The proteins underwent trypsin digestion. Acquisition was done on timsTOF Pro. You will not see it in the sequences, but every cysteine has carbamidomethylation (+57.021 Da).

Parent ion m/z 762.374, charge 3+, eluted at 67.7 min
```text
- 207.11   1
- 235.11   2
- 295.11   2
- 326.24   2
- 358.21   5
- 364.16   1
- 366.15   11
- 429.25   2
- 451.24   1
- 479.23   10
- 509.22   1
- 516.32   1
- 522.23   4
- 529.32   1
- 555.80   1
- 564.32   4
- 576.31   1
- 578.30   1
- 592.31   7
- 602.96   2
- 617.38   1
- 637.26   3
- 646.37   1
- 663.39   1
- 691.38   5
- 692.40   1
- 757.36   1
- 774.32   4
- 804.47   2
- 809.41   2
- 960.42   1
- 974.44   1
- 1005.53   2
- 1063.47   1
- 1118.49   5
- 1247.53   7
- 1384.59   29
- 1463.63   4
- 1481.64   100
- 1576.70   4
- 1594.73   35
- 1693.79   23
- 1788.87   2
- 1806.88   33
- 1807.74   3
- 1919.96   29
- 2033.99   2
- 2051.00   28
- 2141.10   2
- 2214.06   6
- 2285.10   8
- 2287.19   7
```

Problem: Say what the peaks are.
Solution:
y4: 522.23
y5 +D: 637.26
y6 +H: 774.32
y8 +SL: 974.44
y10 +GS: 1118.49
y11 +E: 1247.53
y12 +H: 1384.59
y13 +P: 1481.64
y14 +L: 1594.73
y15 +V: 1693.79
y16 +L: 1806.88
y17 +L: 1919.96
y18 +M: 2051.00
y19 +Y: 2214.06
b2 +AY: 235.11
b3 +M: 366.15
b4 +L: 479.23
b5 +L: 592.31
b6 +V: 691.38
b7 +L: 804.47
y13-18: 1463.63
y14-18: 1576.70
y16-18: 1788.87
y18-17: 2033.99
a2: 207.11
a4: 451.24
a5: 564.32
a6: 663.39
prec: 2285.10
YM internal: 295.11
LLV internal: 326.24
MLL internal: 358.21
PHE internal: 364.16

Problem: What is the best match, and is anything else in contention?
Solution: AYMLLVLPHEGSSLHDMESR
Probability correct: 99%

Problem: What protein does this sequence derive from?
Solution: Angiotensinogen (agt, A0A8C7U5U0, Oncorhynchus mykiss), residues 366 to 385; it is shared, with other genes numbering 1.